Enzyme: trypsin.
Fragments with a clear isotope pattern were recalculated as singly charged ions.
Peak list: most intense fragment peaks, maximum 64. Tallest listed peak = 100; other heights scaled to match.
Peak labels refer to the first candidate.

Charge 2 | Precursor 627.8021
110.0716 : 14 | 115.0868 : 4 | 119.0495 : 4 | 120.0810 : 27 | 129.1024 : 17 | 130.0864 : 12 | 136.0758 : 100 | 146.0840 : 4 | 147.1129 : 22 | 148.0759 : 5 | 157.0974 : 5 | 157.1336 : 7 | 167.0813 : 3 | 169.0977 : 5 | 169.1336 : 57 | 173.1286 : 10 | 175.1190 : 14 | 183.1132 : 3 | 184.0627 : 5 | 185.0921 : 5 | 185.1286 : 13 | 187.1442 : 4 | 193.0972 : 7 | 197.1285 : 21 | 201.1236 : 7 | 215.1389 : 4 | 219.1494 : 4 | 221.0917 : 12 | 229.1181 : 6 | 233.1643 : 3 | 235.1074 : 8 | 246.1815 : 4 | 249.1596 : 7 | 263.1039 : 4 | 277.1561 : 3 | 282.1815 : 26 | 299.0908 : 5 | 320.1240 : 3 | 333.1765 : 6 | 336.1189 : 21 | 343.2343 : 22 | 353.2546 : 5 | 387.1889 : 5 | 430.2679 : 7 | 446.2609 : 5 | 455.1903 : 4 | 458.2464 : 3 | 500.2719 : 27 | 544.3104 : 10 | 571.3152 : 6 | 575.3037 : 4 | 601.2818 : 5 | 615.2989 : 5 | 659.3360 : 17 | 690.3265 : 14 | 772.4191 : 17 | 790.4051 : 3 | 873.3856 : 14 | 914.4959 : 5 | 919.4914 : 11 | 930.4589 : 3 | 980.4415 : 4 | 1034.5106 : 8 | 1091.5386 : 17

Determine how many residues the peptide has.
Residues: 11.

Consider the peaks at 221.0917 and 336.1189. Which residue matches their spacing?
The two peaks differ by 115.0272; this matches aspartate (D), residue mass 115.0269.

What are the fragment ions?
136.0758 immonium Y; 169.1336 internal-PV-CO; 120.0810 immonium F; 147.1129 y1; 343.2343 y3; 336.1189 b3; 197.1285 internal-PV; 772.4191 y7; 129.1024 y1-H2O; 1091.5386 y10; 659.3360 y6; 130.0864 y1-NH3; 221.0917 b2; 919.4914 y8; 544.3104 y5; 235.1074 internal-DF-CO; 1034.5106 y9; 430.2679 y4; 201.1236 internal-LD-CO; 193.0972 a2; 229.1181 internal-LD; 185.0921 internal-SP; 157.0974 internal-SP-CO; 263.1039 internal-DF; 246.1815 y2; 320.1240 internal-GDF; 167.0813 internal-SP-H2O

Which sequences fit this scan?
YGDFLDNSPVK
ID confidence: high, 99%